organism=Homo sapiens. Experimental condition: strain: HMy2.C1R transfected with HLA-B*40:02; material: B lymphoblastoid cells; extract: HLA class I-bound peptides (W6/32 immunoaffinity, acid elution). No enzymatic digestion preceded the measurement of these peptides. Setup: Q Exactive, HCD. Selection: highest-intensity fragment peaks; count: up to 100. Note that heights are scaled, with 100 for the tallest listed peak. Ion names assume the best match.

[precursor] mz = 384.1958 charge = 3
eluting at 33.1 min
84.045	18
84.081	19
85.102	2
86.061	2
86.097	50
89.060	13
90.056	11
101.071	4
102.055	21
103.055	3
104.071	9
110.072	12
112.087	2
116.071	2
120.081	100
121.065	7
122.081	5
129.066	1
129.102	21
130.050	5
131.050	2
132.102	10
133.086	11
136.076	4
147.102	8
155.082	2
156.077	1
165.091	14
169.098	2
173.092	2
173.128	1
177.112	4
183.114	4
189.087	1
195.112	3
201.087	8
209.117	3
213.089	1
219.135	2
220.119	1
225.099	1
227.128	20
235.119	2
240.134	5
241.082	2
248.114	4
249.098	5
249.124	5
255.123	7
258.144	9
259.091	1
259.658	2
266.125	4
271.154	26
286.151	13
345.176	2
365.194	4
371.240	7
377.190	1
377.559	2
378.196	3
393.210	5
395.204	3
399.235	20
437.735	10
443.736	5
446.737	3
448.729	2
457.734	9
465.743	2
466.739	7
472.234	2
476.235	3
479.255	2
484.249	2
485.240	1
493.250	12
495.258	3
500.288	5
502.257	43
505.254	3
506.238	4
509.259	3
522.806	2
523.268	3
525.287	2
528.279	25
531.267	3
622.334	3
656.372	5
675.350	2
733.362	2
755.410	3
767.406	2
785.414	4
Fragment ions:
Imm-E-H2O: 84.045
Imm-K-NH3: 84.081
Imm-L/I: 86.097
y(1): 90.056
Imm-E: 102.055
Imm-R-NH3: 112.087
Imm-F: 120.081
y(2)-H2O: 201.087
a(2): 249.124
precursor-H2O³⁺: 378.196
internal-ERL: 399.235
y(7)²⁺: 437.735
y(4): 476.235
y(8)-H2O²⁺: 493.250
y(8)²⁺: 502.257
internal-ERLE: 528.279
b(8)²⁺: 531.267
b(5): 675.350
ID: FERLEKEEA
Confidence: 99%
Alternative assignments: none
PTMs: none
Theoretical neutral mass: 1149.5666 Da
Mass error: -0.9 ppm
Bond coverage: 4 of 8
Neutral mass: 1149.566 Da